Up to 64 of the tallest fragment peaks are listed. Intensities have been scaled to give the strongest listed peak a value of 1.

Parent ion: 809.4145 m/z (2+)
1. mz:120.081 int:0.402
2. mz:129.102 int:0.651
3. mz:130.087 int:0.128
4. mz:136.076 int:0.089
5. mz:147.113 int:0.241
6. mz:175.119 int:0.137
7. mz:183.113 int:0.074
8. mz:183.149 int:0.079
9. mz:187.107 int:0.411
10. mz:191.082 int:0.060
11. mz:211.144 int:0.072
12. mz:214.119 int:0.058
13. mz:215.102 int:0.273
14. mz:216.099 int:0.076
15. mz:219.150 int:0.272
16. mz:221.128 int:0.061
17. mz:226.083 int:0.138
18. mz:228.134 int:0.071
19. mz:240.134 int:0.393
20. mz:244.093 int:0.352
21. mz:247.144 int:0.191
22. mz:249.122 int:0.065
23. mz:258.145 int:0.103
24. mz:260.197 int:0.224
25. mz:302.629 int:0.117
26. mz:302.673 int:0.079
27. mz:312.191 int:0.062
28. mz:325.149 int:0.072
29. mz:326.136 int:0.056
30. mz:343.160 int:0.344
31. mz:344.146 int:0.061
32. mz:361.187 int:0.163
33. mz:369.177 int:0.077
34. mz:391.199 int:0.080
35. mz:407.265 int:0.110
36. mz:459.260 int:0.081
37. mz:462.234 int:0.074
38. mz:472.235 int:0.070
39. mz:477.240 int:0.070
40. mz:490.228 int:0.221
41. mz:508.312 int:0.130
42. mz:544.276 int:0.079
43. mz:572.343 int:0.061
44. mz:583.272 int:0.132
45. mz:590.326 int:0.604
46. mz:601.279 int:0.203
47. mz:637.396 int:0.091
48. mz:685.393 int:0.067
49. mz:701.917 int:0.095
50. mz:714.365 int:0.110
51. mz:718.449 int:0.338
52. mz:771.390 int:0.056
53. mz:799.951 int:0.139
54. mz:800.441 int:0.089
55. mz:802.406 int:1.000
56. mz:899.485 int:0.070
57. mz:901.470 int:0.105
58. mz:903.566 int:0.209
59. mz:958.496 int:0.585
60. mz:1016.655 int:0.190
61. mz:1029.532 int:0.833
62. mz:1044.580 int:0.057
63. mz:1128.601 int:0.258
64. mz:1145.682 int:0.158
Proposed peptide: FVNEVAGVPDLGTSGR
Confidence in the match: 99%
Other candidates: none found
Modifications: none; Chemical formula: C70H112N20O24; Theoretical neutral mass: 1616.8158 Da; Intensity explained: 51%; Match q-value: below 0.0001; Source protein: NADH-ubiquinone oxidoreductase 75 kDa subunit, mitochondrial (EmuJ_001075900, A0A068YLU2); Residues the ladder does not order: F1-V2, P9-D10, G12-G15
Assignments: 175.12 -> y1, 477.24 -> y5, 590.33 -> y6, 802.41 -> y8, 901.47 -> y9, 958.50 -> y10, 1029.53 -> y11, 1128.60 -> y12, 247.14 -> b2, 361.19 -> b3, 490.23 -> b4, 219.15 -> a2, 462.23 -> a4, 214.12 -> int VN, 216.10 -> int NE-CO, 226.08 -> int NE-H2O, 228.13 -> int VAG, 244.09 -> int NE, 325.15 -> int VNE-H2O, 343.16 -> int VNE, 369.18 -> int GVPD, 120.08 -> imm. F
Probably co-isolated: DVEKELGKPITFLK (2+, m/z 808.97): 147.11 -> y1, 215.10 -> b2, 260.20 -> y2, 344.15 -> b3, 407.27 -> y3, 508.31 -> y4, 601.28 -> b5, 714.37 -> b6, 718.45 -> y6, 771.39 -> b7, 899.49 -> b8, 903.57 -> y8, 1016.66 -> y9

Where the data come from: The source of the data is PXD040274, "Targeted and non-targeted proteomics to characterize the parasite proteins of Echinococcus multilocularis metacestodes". Source organism: Echinococcus multilocularis. The study characterises the proteome of in vitro grown Echinococcus multilocularis metacestodes, comparing vesicle tissue, vesicle fluid and conditioned culture medium, plus vesicle fluid from infected mice, and uses targeted proteomics to follow uptake of HA-tagged antigen B subunits. Experimental condition: material: metacestode vesicle tissue; method: nanoLC C18, Q Exactive, data-dependent label-free. Proteins were cut into peptides with trypsin. Fragmentation: HCD.